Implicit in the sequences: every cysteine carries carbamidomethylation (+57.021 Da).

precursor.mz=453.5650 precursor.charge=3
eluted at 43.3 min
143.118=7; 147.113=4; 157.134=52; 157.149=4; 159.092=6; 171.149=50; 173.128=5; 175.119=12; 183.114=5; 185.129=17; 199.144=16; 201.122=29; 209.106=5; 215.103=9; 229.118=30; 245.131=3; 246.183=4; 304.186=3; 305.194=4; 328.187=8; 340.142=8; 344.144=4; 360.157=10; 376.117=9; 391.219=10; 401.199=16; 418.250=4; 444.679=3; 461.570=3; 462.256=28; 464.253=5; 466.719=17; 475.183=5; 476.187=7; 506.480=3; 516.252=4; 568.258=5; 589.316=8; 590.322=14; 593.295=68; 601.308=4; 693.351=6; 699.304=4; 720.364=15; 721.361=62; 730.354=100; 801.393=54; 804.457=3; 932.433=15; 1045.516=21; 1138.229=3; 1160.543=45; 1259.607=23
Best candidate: VVDLMAHMASK[+14.0157]E[+14.0157], probability 90%
Chemical formula: C58H99N15O18S2
Share of listed intensity explained: 65%
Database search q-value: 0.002
Source protein: Glyceraldehyde-3-phosphate dehydrogenase (GAPDH, P04406)
Organism: Homo sapiens
Order not fixed by the main ion series: K11-E12
Explained peaks: {"y(2)": 304.186, "y(3)": 391.219, "y(4)": 462.256, "y(5)": 593.295, "y(6)": 730.354, "y(7)": 801.393, "y(7)(2+)": 401.199, "y(8)": 932.433, "y(8)(2+)": 466.719, "y(9)": 1045.516, "y(10)": 1160.543, "y(11)": 1259.607, "b(2)": 199.144, "a(2)": 171.149, "int(DL-28)": 201.122, "int(VD)": 215.103, "int(DL)": 229.118, "int(LM)": 245.131, "int(VDL)": 328.187, "int(MAH)": 340.142, "int(DLM)": 360.157}

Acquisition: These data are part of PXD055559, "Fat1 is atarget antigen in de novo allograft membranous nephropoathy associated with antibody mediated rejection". The material is from Homo sapiens. Recorded for this sample: material: kidney allograft glomeruli (laser-microdissected, FFPE). Digestion of the proteins employed trypsin. The instrument was Q Exactive.